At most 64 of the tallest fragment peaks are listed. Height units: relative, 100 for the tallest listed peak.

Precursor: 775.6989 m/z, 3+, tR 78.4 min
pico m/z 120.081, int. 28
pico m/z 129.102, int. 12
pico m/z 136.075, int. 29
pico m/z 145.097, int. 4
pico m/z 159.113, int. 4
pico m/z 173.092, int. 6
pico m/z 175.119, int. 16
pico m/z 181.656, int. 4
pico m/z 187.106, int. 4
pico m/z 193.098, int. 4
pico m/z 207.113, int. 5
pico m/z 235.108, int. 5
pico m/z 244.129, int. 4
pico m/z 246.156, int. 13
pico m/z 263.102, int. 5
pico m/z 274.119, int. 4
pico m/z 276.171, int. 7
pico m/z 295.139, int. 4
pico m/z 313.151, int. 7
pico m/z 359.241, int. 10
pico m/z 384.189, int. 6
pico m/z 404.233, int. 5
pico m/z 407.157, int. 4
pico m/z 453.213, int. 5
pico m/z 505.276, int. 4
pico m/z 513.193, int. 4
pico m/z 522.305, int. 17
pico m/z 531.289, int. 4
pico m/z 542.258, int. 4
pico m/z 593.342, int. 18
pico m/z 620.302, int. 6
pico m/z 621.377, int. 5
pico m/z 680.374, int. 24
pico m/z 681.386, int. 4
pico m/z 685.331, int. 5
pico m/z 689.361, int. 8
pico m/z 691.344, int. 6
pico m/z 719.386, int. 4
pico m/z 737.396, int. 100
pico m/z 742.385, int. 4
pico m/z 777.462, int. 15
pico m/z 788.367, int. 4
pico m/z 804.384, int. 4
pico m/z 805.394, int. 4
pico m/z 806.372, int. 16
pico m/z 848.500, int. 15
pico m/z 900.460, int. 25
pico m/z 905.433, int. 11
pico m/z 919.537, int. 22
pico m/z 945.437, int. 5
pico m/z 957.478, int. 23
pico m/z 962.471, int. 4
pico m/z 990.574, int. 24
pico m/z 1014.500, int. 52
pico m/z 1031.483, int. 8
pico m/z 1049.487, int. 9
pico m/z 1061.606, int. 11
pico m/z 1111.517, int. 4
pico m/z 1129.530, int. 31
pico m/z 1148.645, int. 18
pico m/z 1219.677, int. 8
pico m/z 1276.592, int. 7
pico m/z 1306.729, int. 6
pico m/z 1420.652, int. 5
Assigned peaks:
175.119	y1 +R
246.156	y2 +A
359.241	y3 +L
522.305	y4 +Y
593.342	y5 +A
680.374	y6 +S
737.396	y7 +G
900.460	y8 +Y
957.478	y9 +G
1014.500	y10 +G
1129.530	y11 +D
1276.592	y12 +F
1420.652	y14 +GS
276.171	b2 +FK
404.233	b3 +Q
505.276	b4 +T
620.302	b5 +D
691.344	b6 +A
806.372	b7 +D
905.433	b8 +V
962.471	b9 +G
1049.487	b10 +S
719.386	y7-H2O
1111.517	y11-H2O
788.367	b7-H2O
945.437	b9-NH3
1031.483	b10-H2O
207.113	int(SF-CO)
235.108	int(SF)
244.129	int(VGS)
263.102	int(FD)
407.157	int(GSFD)
120.081	immonium F
136.075	immonium Y
Peptide: FKQTDADVGSFDGGYGSAYLAR (99%)
Elemental formula: C103H149N27O35
Calculated monoisotopic mass: 2324.0709 Da
Mass error: +1.7 ppm
Share of listed intensity explained: 69%
Bonds covered: 20 of 21
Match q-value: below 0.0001
Protein match: 1,4-dihydroxy-2-naphthoyl-CoA synthase (menB, P9WNP5)
Location: 181-202
Organism: Mycobacterium tuberculosis
Order not shown by the fragments: F1-K2
Likely interfering peptide: SVFDHVVC[Carbamidomethyl]VDDGSTDGTGDIAR, 3+, precursor 774.68. Ions: b2 187.106, y5 531.289, b6 685.331, y7 689.361, y8 804.384

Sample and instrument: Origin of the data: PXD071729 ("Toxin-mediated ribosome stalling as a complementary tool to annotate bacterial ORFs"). In terms of species, the sample is from Mycobacterium tuberculosis H37Rv. Proteolysis: trypsin. The spectra were recorded on Orbitrap Eclipse.